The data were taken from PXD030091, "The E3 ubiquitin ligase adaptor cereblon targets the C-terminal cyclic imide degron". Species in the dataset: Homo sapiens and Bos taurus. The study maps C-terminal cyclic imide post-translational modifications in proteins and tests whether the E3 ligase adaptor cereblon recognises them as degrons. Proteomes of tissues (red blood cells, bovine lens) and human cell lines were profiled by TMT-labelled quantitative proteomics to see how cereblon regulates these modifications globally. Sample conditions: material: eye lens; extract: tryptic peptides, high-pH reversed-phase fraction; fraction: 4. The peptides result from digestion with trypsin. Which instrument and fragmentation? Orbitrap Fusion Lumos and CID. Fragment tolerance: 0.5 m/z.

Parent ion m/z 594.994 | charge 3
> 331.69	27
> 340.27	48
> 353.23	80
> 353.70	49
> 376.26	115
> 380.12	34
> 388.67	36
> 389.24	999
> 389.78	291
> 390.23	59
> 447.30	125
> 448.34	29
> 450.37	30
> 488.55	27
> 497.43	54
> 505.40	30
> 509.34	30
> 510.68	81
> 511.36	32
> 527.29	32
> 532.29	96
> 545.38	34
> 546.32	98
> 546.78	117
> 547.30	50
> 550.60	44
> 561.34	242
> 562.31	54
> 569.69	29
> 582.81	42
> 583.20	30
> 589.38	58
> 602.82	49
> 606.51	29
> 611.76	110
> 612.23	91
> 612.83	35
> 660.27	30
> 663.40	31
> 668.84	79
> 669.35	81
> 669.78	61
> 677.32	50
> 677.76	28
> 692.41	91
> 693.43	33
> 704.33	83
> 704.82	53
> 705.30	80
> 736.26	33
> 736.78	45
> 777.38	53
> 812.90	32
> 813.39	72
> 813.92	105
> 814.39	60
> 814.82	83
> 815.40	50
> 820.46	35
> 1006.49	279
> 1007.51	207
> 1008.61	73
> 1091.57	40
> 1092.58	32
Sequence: [TMT6plex]-RYLDWGAMNAK[TMT6plex] 99%
Formula: C75[13C]8H129N19[15N]2O20S | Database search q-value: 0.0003
Matched peaks: y1 376.26, b4 2+ 389.24, y2 447.30, y2 isotope 448.34, b6 2+ 510.68, b2-NH3 532.29, b7 2+ 546.78, y3 561.34, y3 isotope 562.31, b8 2+ 611.76, b9 2+ 668.84, y4 692.41, y4 isotope 693.43, b10 2+ 704.33, b4 777.38, y6 820.46, y7 1006.49, y7 isotope 1007.51, b7 1091.57, b7 isotope 1092.58